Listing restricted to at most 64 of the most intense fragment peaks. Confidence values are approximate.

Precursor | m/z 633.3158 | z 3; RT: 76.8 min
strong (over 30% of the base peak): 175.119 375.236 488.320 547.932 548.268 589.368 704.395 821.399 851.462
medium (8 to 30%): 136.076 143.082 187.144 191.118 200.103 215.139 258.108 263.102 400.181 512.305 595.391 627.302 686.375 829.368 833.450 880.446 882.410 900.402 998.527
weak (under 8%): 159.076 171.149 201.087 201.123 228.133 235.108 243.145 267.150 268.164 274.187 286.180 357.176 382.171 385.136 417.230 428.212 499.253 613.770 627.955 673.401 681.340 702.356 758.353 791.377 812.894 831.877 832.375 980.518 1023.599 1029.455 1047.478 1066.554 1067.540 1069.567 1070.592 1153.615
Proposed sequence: AAGAEVQSDAFFDTITVR (high)
Mods: none; Chemical formula: C83H128N22O29; Backbone bonds with an ion: 13 of 17; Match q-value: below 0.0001; Source protein: Glycine dehydrogenase (decarboxylating) (gcvP, A1B4J2); Location: 373-390; Taxon: Paracoccus denitrificans; Neutral mass: 1896.926 Da
Labelled peaks: y1 = 175.119, y2 = 274.187, y3 = 375.236, y4 = 488.320, y5 = 589.368, y6 = 704.395, y7 = 851.462, y8 = 998.527, y9 = 1069.567, b2 = 143.082, b3 = 200.103, b5 = 400.181, b6 = 499.253, b9 = 829.368, b10 = 900.402, b11 = 1047.478, y5-18^2 = 286.180, y7-18 = 833.450, y7-18^2 = 417.230, y8-18 = 980.518, b5-18 = 382.171, b11-18 = 1029.455, int(TI-28) = 187.144, int(AE) = 201.087, int(TV) = 201.123, int(TI) = 215.139, int(VQ) = 228.133, int(FD-28) = 235.108, int(GAE) = 258.108, int(FD) = 263.102, int(EVQ) = 357.176, int(AEVQ) = 428.212

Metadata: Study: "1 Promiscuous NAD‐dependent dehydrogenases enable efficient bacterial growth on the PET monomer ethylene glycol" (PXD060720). The sample was sourced from Paracoccus denitrificans SD1. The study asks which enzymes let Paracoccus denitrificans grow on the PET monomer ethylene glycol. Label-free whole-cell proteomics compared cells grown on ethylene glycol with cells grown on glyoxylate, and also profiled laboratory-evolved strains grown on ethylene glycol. The sample: material: cells. The proteins had been digested by trypsin. Recorded with HCD fragmentation (instrument: Orbitrap Exploris 480).